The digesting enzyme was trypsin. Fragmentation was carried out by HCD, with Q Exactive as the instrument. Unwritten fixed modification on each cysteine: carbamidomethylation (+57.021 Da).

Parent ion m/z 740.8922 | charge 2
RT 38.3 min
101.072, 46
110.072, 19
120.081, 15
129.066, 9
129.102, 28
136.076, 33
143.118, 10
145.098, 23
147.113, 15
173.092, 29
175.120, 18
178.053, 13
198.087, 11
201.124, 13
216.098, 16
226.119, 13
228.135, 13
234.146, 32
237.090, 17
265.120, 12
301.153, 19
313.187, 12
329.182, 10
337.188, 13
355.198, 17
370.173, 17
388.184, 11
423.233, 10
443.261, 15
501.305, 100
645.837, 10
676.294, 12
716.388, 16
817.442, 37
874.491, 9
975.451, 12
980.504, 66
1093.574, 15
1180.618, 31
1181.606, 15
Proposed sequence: TAQSLYTSQPGISK
Estimated confidence: high, 99%
Modified residues: none; Molecular formula: C64H105N17O23; Calculated monoisotopic mass: 1479.7569 Da; Cleavages seen: 9 of 13; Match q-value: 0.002; Neutral mass: 1479.770 Da
Explained peaks: imm. Q (101.072); y1-18 (129.102); imm. Y (136.076); a2 (145.098); y1 (147.113); b2 (173.092); internal QS-18 (198.087); internal SL (201.124); internal QS (216.098); internal QP (226.119); y2 (234.146); internal YT (265.120); b3 (301.153); internal QSL (329.182); internal PGIS (355.198); b4-18 (370.173); b4 (388.184); y5 (501.305); y12-18^2 (645.837); y7 (716.388); y8 (817.442); y9 (980.504); y11 (1180.618)